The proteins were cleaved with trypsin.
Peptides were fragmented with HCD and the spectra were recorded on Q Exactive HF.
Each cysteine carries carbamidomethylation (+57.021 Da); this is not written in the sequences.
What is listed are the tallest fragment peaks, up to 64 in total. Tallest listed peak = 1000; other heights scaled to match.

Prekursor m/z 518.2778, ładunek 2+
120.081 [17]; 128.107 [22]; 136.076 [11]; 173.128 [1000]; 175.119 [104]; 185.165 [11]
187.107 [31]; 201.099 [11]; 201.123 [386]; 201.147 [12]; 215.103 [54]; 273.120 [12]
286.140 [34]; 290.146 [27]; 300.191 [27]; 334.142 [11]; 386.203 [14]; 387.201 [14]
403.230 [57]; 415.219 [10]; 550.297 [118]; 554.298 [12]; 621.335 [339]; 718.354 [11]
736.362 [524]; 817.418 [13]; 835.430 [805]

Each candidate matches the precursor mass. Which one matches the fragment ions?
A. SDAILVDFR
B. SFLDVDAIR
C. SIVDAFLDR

C, peptide SIVDAFLDR. Matched b and y ion counts: 1 for A, 1 for B and 10 for C.

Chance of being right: 99%
Peak labels: {"immonium F": 120.081, "a_2": 173.128, "y_1": 175.119, "VD-CO internal": 187.107, "b_2": 201.123, "VD internal": 215.103, "y_2-NH3": 273.120, "VDA internal": 286.140, "y_2": 290.146, "b_3": 300.191, "DAF internal": 334.142, "y_3-NH3": 386.203, "y_3": 403.230, "b_4": 415.219, "y_4": 550.297, "y_5": 621.335, "y_6-H2O": 718.354, "y_6": 736.362, "y_7-H2O": 817.418, "y_7": 835.430}